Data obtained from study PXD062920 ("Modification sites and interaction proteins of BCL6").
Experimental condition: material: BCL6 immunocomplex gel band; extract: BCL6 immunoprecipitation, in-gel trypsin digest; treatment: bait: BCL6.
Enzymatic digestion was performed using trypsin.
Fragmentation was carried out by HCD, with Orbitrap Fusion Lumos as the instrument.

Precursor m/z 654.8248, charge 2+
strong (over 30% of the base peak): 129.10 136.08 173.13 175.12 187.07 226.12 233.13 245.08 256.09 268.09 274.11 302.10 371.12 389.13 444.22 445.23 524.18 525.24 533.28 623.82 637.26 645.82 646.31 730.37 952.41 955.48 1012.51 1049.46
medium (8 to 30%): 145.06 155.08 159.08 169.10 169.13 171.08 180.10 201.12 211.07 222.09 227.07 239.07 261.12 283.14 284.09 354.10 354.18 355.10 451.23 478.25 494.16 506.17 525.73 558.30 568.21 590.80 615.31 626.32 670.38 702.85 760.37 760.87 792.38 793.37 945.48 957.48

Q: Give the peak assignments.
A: 175.12 y1 +R | 730.37 y7 | 955.48 y10 +PGA | 478.25 y10 2+ | 1012.51 y11 +G | 590.80 y13 2+ +PA | 626.32 y14 2+ +A | 226.12 b3 +GAP | 354.18 b5 +AG | 451.23 b6 +P | 645.82 precursor-H2O 2+ | 646.31 precursor-NH3 2+ | 283.14 internal AGPG

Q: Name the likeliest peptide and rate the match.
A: GAPAGPGAPGC(+57.02)GLAR
Confidence: near certain

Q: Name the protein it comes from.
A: MORC family CW-type zinc finger protein 4 (MORC4, Q8TE76), residues 6 to 20.

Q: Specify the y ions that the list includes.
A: y1, y7, y10, y11, y13 and y14.

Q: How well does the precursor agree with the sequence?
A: The computed m/z is 654.8275; the error is therefore -4.1 ppm.

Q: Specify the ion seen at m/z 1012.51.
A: That's y11 at m/z 1012.51, in other words the last 11 residues (GPGAPGCGLAR), charge 1+.